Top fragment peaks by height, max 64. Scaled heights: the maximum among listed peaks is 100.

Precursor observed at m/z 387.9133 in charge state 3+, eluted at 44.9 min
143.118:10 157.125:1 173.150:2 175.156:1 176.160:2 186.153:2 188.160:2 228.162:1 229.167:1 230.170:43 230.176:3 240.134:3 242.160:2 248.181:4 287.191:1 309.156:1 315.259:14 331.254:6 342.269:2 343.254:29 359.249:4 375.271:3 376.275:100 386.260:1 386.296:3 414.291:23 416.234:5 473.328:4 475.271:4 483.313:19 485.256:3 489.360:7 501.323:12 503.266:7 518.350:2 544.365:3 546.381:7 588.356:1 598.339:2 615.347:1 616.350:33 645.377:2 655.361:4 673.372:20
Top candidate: [TMT6plex]-IASDGLK[TMT6plex], 60%; or [TMT6plex]-GESLGIK[TMT6plex], 40%
More than one sequence is compatible with the scan.
Observed mass: 1160.718 Da
Fragment assignments under the best match:
y(1): 376.275
tag ion: 230.170
b(4): 616.350
b(1): 343.254
b(2): 414.291
b(5): 673.372
b(3)-H2O: 483.313
a(1): 315.259
b(3): 501.323
y(3): 546.381
y(2): 489.360
a(3): 473.328
y(1)-NH3: 359.249
b(5)-H2O: 655.361
a(2): 386.296
b(4)-H2O: 598.339
a(5): 645.377
a(4): 588.356

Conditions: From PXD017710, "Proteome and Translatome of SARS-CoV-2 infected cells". Sample from Homo sapiens. Conditions of this sample: run type: fraction series; material: cells; fraction: 5. The proteins were cleaved with trypsin. Fragmentation was carried out by HCD, with Q Exactive HF as the instrument.